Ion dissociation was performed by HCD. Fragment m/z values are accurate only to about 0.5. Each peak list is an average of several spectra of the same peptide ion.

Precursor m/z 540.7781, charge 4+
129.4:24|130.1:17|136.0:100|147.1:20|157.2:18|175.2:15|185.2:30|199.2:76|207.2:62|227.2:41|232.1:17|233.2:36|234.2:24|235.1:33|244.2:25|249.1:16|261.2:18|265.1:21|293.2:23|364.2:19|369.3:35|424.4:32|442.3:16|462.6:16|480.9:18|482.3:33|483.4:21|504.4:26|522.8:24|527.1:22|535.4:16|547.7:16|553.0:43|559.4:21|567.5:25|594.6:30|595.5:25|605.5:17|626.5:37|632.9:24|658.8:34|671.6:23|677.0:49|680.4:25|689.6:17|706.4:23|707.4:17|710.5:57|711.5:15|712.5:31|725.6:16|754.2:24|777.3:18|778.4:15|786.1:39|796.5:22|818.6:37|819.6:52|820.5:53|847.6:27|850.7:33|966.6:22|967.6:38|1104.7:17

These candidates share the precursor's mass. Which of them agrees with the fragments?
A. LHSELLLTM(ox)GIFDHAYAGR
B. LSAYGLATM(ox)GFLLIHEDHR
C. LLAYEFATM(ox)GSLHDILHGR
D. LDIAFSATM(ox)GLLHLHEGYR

C, which is LLAYEFATM(ox)GSLHDILHGR.

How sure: 99%
Identified fragments:
175.2,y1
232.1,y2
369.3,y3
185.2,y3++
482.3,y4
710.5,y6
847.6,y7
424.4,y7++
480.9,y8++
1104.7,y10
553.0,y10++
626.5,y11++
677.0,y12++
712.5,y13++
786.1,y14++
850.7,y15++
567.5,y15+++
967.6,y17++
227.2,b2
157.2,y1-H2O
199.2,a2
136.0,Y immonium
711.5,y6 13C